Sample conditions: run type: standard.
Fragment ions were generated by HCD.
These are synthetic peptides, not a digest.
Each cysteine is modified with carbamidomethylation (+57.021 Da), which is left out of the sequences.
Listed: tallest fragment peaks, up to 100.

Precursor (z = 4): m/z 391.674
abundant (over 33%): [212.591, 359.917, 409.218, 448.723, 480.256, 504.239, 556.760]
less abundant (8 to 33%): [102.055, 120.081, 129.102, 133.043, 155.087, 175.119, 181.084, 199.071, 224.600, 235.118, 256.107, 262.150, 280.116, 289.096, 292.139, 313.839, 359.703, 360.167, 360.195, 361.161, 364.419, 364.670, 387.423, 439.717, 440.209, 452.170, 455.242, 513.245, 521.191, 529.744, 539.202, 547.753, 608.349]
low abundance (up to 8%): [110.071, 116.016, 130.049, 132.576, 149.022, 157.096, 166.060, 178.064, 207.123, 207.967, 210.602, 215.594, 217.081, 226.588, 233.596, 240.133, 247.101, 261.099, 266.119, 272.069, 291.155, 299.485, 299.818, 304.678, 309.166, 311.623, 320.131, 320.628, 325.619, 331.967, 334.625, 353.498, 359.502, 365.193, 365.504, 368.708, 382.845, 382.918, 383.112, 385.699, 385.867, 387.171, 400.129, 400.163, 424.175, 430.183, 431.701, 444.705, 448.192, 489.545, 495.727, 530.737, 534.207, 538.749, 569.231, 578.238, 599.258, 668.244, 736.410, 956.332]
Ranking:
#1 PHGCSECQKAFSR [0.99]
Molecular formula: C63H98N22O21S2
Calculated monoisotopic mass: 1562.6718 Da
Cleavages seen: 12 of 12
Observed mass: 1562.667 Da
Labelled peaks:
imm E	102.055
imm H	110.071
imm F	120.081
imm C(cam)	133.043
y1	175.119
internal SE-H2O	199.071
a2	207.123
internal SE	217.081
b4^2	226.588
b2	235.118
b5-H2O^2	261.099
y2	262.150
internal CQ	289.096
b3	292.139
y7^3	299.485
y5^2	304.678
b6-H2O^2	325.619
b6^2	334.625
y6-H2O^2	359.703
y6-NH3^2	360.195
y6^2	368.708
p-H2O^4	387.171
p-H2O^4 iso1	387.423
y3	409.218
a4	424.175
y7-H2O^2	439.717
y7-NH3^2	440.209
y7^2	448.723
b4	452.170
y4	480.256
y12^3	489.545
y8-H2O^2	504.239
y8^2	513.245
b5-H2O	521.191
b9-NH3^2	534.207
b5	539.202
y9-H2O^2	547.753
y9^2	556.760
b10-H2O^2	569.231
b10^2	578.238
y5	608.349
b6	668.244
y6	736.410
b8	956.332